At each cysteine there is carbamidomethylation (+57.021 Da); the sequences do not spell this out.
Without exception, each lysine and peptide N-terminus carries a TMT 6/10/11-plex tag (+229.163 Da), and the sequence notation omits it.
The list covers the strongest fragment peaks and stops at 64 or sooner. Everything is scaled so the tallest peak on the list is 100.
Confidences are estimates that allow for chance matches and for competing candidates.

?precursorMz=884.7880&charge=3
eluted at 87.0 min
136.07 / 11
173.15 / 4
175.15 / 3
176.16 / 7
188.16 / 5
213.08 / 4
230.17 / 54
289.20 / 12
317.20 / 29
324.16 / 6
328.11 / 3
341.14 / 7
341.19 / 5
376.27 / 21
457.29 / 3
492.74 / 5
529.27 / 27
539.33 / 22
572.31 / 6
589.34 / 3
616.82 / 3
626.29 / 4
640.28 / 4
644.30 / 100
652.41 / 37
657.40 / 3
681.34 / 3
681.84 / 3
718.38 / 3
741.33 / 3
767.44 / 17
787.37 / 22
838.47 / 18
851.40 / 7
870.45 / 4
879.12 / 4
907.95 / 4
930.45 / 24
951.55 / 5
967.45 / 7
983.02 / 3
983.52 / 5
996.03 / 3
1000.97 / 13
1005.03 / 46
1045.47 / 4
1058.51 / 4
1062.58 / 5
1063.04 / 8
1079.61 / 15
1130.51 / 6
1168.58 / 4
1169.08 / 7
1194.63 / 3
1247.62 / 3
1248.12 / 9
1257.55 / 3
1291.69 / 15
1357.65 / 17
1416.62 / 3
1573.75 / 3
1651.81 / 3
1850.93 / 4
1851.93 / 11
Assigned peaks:
| m/z | ion |
|---|---|
| 136.07 | imm. Y |
| 213.08 | int(PD) |
| 230.17 | whole tag |
| 289.20 | a1 |
| 317.20 | b1 |
| 328.11 | int(PDD) |
| 341.14 | int(PDQ) |
| 341.19 | int(PSR) |
| 376.27 | y1 |
| 492.74 | b7^2 |
| 529.27 | b3 |
| 539.33 | y2 |
| 626.29 | b4-H2O |
| 640.28 | int(PDQLAD) |
| 644.30 | b4 |
| 652.41 | y3 |
| 681.34 | b10^2 |
| 681.84 | b10^2 iso1 |
| 718.38 | int(PSRYIT) |
| 767.44 | y4 |
| 787.37 | b12^2 |
| 838.47 | y5 |
| 851.40 | b13^2 |
| 879.12 | prec-NH3^3 |
| 907.95 | b14^2 |
| 951.55 | y6 |
| 967.45 | b7-NH3 |
| 996.03 | y15-H2O^2 |
| 1000.97 | b16^2 |
| 1005.03 | y15^2 |
| 1062.58 | y7-NH3 |
| 1079.61 | y7 |
| 1130.51 | b8-NH3 |
| 1168.58 | y18^2 |
| 1169.08 | y18^2 iso1 |
| 1194.63 | y8 |
| 1291.69 | y9 |
| 1573.75 | b12 |
Assignment: SPDDPSRYITPDQLADLYK
ID confidence: 99%
Lower-ranked matches: -
Chemical formula: C113[13C]8H188N26[15N]2O38 | Calculated monoisotopic mass: 2651.3848 Da | Precursor error: -16.1 ppm | Cleavages seen: 13 of 18 | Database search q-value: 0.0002 | Measured neutral mass: 2651.342 Da

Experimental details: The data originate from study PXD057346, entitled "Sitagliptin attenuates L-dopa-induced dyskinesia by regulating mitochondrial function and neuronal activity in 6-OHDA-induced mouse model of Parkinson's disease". Sample organism: Mus musculus. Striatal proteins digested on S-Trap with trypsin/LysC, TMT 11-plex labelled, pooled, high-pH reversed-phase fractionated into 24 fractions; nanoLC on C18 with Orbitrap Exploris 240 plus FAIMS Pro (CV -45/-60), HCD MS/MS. The proteins had been digested by trypsin. Mass spectrometer Orbitrap Exploris 240, fragmentation HCD.